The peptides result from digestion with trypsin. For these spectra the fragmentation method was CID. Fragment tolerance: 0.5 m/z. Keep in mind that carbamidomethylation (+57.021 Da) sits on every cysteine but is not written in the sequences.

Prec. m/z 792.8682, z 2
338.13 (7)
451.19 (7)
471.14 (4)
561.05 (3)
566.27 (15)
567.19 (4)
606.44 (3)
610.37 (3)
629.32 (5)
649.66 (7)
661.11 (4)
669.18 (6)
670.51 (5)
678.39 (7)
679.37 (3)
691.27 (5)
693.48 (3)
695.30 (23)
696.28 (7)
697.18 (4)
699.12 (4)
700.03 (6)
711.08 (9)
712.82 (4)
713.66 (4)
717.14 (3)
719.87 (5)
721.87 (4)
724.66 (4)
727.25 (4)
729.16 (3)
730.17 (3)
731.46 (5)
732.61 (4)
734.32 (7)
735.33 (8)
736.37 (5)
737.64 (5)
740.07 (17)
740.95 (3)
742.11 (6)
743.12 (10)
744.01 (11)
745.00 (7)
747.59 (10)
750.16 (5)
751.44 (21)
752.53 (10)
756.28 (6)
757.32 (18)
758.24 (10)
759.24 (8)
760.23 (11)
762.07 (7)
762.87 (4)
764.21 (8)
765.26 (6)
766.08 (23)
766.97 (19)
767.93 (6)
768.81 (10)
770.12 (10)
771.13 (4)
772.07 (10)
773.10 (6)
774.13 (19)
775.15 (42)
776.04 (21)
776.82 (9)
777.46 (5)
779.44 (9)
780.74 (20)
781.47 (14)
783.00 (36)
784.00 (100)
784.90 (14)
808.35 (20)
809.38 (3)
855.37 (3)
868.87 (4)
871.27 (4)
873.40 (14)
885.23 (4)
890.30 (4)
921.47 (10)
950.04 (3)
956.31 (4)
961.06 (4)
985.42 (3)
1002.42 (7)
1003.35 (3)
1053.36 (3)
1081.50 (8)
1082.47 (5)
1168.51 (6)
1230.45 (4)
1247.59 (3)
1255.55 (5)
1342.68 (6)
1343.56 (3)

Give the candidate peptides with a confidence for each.
QNSSSCLLEDIYR
Est. probability: 99%
Competing matches: nothing close

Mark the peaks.
338.13  y2
451.19  y3
566.27  y4
567.19  y4 isotope
695.30  y5
696.28  y5 isotope
760.23  b7-NH3
784.00  precursor-H2O^2+
808.35  y6
809.38  y6 isotope
873.40  b8-NH3
890.30  b8
921.47  y7
1002.42  b9-NH3
1003.35  b9-NH3 isotope
1081.50  y8
1082.47  y8 isotope
1168.51  y9
1230.45  b11-NH3
1247.59  b11
1255.55  y10
1342.68  y11
1343.56  y11 isotope

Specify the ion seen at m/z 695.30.
The ion observed at m/z 695.30 is y5. It represents the last 5 residues (EDIYR), charge 1+.

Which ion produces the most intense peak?
The ion observed at m/z 784.00 is precursor-H2O^2+. It represents the whole peptide after loss of water.

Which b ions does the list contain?
b8 and b11.